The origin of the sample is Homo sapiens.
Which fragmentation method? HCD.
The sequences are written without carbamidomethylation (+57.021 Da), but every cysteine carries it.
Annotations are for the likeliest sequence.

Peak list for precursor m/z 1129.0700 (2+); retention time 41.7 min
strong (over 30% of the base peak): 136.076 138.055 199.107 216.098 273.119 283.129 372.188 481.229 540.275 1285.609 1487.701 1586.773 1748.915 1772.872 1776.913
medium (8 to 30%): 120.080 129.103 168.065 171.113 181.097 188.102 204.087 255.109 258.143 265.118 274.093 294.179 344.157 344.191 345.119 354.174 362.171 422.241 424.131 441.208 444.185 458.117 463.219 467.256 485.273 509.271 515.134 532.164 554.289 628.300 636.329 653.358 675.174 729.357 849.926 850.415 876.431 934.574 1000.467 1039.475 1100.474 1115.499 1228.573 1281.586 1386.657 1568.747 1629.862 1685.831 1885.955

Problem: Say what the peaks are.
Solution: 283.129 y2 | 481.229 y4 | 628.300 y5 | 1000.467 y8 | 1115.499 y9 | 1285.609 y11 | 1386.657 y12 | 1487.701 y13 | 1586.773 y14 | 1685.831 y15 | 1772.872 y16 | 1885.955 y17 | 216.098 b2 | 273.119 b3 | 372.188 b4 | 485.273 b5 | 1776.913 b17 | 265.118 y2-H2O | 463.219 y4-H2O | 1568.747 y14-H2O | 255.109 b3-H2O | 354.174 b4-H2O | 554.289 b6-H2O | 653.358 b7-H2O | 188.102 a2 | 344.191 a4 | 1748.915 a17 | 171.113 internal GL | 181.097 internal PT-H2O | 199.107 internal PT | 258.143 internal TGV | 362.171 internal PTY | 120.080 F immonium | 136.076 Y immonium

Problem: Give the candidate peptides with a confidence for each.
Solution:
1. NTGVISVVTTGLDRESFPTYT (0.99)

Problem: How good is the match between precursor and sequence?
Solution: The deviation from the calculated m/z of 1129.0710 is -0.9 ppm.

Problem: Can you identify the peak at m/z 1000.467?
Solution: The peak at m/z 1000.467 is the ion y8, which here means the last 8 residues (RESFPTYT), charge 1+.

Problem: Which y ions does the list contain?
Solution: y2, y4, y5, y8, y9, y11, y12, y13, y14, y15, y16 and y17.